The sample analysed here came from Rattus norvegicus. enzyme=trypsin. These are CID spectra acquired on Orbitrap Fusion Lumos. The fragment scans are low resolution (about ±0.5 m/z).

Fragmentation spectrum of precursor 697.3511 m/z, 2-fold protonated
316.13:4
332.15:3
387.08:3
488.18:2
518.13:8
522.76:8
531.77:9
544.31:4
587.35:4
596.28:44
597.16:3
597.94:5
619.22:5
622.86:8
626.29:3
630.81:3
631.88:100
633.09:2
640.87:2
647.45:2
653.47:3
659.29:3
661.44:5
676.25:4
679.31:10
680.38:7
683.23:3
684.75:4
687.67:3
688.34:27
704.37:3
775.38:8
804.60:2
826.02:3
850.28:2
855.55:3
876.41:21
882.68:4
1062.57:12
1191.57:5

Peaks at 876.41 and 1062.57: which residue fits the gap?
The step is 186.16; tryptophan (W) has residue mass 186.08 and matches it.

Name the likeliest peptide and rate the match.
{"[TMT6plex]-SNLC[Carbamidomethyl]ATWEAL": "very strong, 99%"}

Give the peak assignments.
332.15 -> y3, 518.13 -> y4, 619.22 -> y5, 850.28 -> y7, 544.31 -> b3, 704.37 -> b4, 775.38 -> b5, 876.41 -> b6, 1062.57 -> b7, 1191.57 -> b8, 676.25 -> a4, 688.34 -> prec-H2O^2

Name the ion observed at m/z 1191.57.
m/z 1191.57: b8, the first 8 residues (SNLCATWE), charge 1+.

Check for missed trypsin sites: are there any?
Missed sites: 0.

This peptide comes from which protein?
Aldo-keto reductase family 1 member D1 (Akr1d1, P31210), residues 144 to 153.

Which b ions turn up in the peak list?
b3, b4, b5, b6, b7 and b8.